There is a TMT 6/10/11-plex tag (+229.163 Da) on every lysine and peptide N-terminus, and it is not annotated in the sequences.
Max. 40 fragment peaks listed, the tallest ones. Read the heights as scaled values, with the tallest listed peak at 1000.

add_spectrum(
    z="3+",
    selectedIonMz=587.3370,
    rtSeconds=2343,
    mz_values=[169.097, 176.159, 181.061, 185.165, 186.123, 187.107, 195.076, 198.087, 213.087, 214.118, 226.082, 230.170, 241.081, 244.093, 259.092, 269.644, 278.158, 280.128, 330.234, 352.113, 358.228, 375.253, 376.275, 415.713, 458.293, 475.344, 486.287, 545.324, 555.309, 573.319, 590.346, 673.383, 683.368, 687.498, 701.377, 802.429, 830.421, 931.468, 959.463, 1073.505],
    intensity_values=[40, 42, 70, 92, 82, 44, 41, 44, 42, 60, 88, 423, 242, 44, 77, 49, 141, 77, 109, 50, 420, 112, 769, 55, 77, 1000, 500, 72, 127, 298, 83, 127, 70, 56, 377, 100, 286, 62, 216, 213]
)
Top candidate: QQSQEENVIVK
Assignment confidence: firm
Elemental formula: C70[13C]8H132N18[15N]2O25 | Mass error: +0.6 ppm | Backbone bonds with an ion: 9 of 10 | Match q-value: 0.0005 | Precursor neutral mass: 1758.989 Da
Fragment assignments: int(NV-CO) = 186.123; int(NV) = 214.118; int(EN-H2O) = 226.082; intact tag = 230.170; int(EE-H2O) = 241.081; int(EN) = 244.093; int(EE) = 259.092; a1 = 330.234; b1 = 358.228; y1 = 376.275; a2 = 458.293; y2 = 475.344; b2 = 486.287; a3 = 545.324; b3-H2O = 555.309; b3 = 573.319; a4 = 673.383; b4-H2O = 683.368; y4 = 687.498; b4 = 701.377; a5 = 802.429; b5 = 830.421; a6 = 931.468; b6 = 959.463; b7 = 1073.505

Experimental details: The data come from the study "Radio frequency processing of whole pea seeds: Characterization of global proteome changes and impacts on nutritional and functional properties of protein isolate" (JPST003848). This sample is of Lathyrus oleraceus subsp. oleraceus origin. The sample: material: seed protein isolate. Peptides were generated by digestion with trypsin. Instrument: Q Exactive (fragmentation by HCD).